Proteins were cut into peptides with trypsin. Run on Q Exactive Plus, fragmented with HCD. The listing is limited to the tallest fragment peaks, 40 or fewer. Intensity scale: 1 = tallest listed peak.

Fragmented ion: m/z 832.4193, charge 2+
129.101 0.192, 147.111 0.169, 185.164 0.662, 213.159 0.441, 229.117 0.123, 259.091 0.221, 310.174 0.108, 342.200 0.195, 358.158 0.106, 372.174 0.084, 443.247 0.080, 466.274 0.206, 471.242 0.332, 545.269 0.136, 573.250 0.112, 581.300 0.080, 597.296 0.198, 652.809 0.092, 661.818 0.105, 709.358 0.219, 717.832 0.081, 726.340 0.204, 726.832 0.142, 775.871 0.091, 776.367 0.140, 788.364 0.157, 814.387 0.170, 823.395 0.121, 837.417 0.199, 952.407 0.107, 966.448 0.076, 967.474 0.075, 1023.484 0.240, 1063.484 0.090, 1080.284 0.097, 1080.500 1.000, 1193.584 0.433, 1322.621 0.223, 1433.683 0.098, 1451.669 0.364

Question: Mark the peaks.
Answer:
129.101  y1-18
147.111  y1
185.164  a2
213.159  b2
229.117  internal VE
259.091  internal EE
310.174  y2
342.200  b3
358.158  internal VEE
372.174  internal EEL
443.247  a4
466.274  y3
471.242  b4
581.300  y4
597.296  y11^2+
652.809  y12-18^2+
661.818  y12^2+
709.358  y6
726.340  y13^2+
775.871  y14^2+
776.367  y14^2+ 13C
837.417  y7
1023.484  y9
1080.500  y10
1193.584  y11
1322.621  y12
1451.669  y13

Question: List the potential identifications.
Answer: IVEELGGEQGADRYK (prob. 99%)